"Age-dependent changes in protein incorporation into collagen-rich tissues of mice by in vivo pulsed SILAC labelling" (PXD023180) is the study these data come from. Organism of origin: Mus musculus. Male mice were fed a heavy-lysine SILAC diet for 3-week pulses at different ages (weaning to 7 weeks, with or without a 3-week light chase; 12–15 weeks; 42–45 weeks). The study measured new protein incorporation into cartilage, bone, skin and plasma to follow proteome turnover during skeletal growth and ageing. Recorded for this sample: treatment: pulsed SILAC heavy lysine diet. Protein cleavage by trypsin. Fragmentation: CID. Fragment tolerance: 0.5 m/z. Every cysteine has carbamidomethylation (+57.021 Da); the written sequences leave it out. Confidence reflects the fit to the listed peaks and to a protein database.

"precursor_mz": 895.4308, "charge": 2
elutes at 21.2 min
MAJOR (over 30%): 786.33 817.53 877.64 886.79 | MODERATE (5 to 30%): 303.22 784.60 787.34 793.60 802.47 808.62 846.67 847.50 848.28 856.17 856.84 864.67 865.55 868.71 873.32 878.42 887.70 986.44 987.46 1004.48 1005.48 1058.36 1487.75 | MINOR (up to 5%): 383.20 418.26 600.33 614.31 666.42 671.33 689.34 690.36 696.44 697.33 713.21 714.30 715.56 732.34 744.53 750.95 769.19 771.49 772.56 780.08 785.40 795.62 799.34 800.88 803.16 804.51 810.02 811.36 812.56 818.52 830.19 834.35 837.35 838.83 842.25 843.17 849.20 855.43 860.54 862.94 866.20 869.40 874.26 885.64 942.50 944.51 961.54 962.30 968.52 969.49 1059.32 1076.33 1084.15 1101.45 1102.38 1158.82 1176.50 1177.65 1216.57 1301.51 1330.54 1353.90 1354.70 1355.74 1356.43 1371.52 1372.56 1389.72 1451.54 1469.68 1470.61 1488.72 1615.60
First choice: GETGLRGDTGNTGRDGAR (0.99)
Monoisotopic mass: 1788.8463 Da
Share of listed intensity explained: 44%
Cleavages seen: 9 of 17
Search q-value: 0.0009
Protein's organism: Mus musculus
Neutral mass: 1788.847 Da
Order not shown by the fragments: G1-E2, T3-G7, T9-G10, T12-G13, G16-A17
Fragment matches: 303.22 -> y3 | 418.26 -> y4 | 671.33 -> b7 | 732.34 -> y7 | 786.33 -> b8 | 787.34 -> b8+i | 793.60 -> y16-H2O²⁺ | 802.47 -> y16²⁺ | 808.62 -> b17²⁺ | 869.40 -> b9-H2O | 886.79 -> parent-H2O²⁺ | 944.51 -> b10 | 986.44 -> y10-H2O | 1004.48 -> y10 | 1005.48 -> y10+i | 1216.57 -> b13 | 1372.56 -> b14 | 1469.68 -> b15-H2O | 1487.75 -> b15 | 1488.72 -> b15+i